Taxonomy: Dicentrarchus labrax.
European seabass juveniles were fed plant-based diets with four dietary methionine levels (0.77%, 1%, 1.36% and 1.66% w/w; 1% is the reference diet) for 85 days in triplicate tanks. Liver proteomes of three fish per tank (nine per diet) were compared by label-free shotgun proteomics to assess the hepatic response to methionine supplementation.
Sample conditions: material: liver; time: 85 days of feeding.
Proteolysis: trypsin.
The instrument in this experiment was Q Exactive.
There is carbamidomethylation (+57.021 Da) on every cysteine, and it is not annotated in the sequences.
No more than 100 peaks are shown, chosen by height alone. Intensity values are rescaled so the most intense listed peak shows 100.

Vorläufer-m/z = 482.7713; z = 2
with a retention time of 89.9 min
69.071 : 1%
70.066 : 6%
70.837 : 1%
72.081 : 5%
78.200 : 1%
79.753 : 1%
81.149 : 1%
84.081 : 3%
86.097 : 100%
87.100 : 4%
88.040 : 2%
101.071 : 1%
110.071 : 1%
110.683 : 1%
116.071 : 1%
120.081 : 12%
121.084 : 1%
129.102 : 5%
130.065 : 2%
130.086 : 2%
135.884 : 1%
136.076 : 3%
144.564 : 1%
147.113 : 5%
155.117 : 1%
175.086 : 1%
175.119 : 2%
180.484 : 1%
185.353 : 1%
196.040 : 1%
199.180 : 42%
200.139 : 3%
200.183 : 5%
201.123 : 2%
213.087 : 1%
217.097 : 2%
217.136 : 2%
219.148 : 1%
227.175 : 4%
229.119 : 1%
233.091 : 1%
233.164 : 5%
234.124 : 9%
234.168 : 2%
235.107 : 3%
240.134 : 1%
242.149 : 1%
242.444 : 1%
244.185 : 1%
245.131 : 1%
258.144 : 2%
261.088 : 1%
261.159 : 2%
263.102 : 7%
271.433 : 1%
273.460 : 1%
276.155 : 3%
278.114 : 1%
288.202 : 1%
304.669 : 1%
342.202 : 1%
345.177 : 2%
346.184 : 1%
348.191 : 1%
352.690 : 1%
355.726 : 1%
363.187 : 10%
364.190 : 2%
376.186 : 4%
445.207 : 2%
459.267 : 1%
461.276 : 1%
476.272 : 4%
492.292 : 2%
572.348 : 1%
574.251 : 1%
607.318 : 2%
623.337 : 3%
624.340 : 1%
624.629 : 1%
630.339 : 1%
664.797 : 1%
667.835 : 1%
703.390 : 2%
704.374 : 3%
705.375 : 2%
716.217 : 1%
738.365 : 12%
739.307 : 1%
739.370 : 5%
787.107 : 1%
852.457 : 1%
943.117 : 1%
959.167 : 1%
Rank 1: LIDFLSEK
P(correct): 0.99
Modified residues: none | Chemical formula: C45H73N9O14 | Theoretical neutral mass: 963.5277 Da | Error: +0.4 ppm | Explained intensity: 74% | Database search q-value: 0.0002 | Order not shown by the fragments: none
Fragment annotation:
- imm K-NH3, 84.08
- imm L/I, 86.10
- imm L/I 13C, 87.10
- imm D, 88.04
- imm F, 120.08
- imm F 13C, 121.08
- y1-H2O, 129.10
- y1-NH3, 130.09
- y1, 147.11
- a2, 199.18
- a2 13C, 200.18
- int LS, 201.12
- b2, 227.18
- int ID, 229.12
- int FL-CO, 233.16
- int FL-CO 13C, 234.17
- int DF-CO, 235.11
- y2-H2O, 258.14
- int FL, 261.16
- int DF, 263.10
- y2, 276.16
- b3, 342.20
- y3-H2O, 345.18
- int FLS, 348.19
- y3, 363.19
- y3 13C, 364.19
- int IDF, 376.19
- y4, 476.27
- y5, 623.34
- y5 13C, 624.34
- y6, 738.37
- y6 13C, 739.37